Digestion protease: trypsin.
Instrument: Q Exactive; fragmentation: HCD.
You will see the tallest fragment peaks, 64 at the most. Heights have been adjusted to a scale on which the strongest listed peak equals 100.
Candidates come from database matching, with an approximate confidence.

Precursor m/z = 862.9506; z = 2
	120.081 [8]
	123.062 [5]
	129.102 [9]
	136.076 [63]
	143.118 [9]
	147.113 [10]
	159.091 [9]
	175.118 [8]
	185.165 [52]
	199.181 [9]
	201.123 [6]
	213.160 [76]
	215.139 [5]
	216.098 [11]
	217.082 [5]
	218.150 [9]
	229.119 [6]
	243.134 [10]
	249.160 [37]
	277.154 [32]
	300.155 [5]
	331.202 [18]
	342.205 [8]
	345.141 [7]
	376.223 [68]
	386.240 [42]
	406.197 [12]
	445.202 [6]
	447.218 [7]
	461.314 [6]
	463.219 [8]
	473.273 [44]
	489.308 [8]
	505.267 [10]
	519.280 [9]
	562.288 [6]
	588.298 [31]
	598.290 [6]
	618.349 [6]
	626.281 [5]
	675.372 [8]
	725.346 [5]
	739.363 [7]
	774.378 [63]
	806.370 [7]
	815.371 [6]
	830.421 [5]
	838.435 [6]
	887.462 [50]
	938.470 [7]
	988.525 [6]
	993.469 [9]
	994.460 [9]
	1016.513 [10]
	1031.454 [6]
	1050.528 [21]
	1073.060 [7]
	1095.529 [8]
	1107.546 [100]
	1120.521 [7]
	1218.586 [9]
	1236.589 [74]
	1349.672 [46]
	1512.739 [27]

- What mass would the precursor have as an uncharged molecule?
  Multiplying (m/z − 1.00728) by 2 gives a neutral mass of 1723.887 Da.

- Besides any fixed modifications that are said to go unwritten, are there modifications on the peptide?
  Negative.

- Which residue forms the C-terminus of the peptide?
  K, that is, lysine.

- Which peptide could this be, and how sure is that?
  VLYLEGYLWDSPAAK - 99%

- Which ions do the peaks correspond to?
  147.113 (y1); 218.150 (y2); 386.240 (y4); 473.273 (y5); 588.298 (y6); 774.378 (y7); 887.462 (y8); 1050.528 (y9); 1107.546 (y10); 1236.589 (y11); 1349.672 (y12); 1512.739 (y13); 213.160 (b2); 376.223 (b3); 489.308 (b4); 618.349 (b5); 675.372 (b6); 838.435 (b7); 129.102 (y1-H2O); 201.123 (y2-NH3); 1218.586 (y11-H2O); 185.165 (a2); 461.314 (a4); 215.139 (int LE-CO); 243.134 (int LE); 249.160 (int LY-CO); 277.154 (int LY); 300.155 (int LEG); 406.197 (int YLE); 463.219 (int YLEG); 519.280 (int LYLE); 136.076 (imm(Y)); 159.091 (imm(W))

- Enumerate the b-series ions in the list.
  b2, b3, b4, b5, b6 and b7.

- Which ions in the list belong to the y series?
  y1, y2, y4, y5, y6, y7, y8, y9, y10, y11, y12 and y13.

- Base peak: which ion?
  The ion at m/z 1107.546 is y10, corresponding to the last 10 residues (GYLWDSPAAK), charge 1+.